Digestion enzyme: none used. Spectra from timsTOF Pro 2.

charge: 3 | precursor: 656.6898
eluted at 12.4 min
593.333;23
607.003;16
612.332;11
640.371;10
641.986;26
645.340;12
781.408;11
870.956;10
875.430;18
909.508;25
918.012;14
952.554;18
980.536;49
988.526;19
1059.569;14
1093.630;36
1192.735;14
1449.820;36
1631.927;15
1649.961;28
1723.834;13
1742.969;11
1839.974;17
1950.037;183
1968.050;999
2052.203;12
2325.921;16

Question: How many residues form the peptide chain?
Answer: It contains 18 residues.

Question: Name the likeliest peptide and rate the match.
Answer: KVEKVTSHAIVKEVTQGD
Confidence: almost certain, 99%

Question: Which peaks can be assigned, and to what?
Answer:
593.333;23 n/a
607.003;16 n/a
612.332;11 n/a
640.371;10 n/a
641.986;26 n/a
645.340;12 n/a
781.408;11 n/a
870.956;10 y16^2
875.430;18 y8
909.508;25 b8
918.012;14 b17^2
952.554;18 a9
980.536;49 b9
988.526;19 y9
1059.569;14 y10
1093.630;36 b10
1192.735;14 b11
1449.820;36 b13
1631.927;15 b15-18
1649.961;28 b15
1723.834;13 y16-17
1742.969;11 n/a
1839.974;17 y17
1950.037;183 n/a
1968.050;999 precursor
2052.203;12 n/a
2325.921;16 n/a